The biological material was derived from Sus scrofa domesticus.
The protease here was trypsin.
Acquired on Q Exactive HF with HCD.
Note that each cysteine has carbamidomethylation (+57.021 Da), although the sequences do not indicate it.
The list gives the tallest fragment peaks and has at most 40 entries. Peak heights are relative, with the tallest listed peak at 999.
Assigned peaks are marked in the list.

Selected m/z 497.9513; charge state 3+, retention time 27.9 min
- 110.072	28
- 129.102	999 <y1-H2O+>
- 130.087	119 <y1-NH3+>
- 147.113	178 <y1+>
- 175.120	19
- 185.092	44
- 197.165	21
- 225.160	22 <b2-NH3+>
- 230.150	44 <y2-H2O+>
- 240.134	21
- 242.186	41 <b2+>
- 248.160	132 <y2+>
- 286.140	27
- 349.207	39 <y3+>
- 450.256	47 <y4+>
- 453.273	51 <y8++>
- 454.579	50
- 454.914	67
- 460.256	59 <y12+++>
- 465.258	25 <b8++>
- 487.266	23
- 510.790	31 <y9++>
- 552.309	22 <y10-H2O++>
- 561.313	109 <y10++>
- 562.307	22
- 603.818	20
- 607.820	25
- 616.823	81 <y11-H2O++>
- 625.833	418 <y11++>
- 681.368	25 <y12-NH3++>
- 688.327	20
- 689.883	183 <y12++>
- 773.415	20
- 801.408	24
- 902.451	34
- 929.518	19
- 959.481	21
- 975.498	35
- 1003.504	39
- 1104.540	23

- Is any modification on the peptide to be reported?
  None.

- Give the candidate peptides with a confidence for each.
  LKETDRVSITTTK
Estimated confidence: 99%
Alternative assignments: nothing close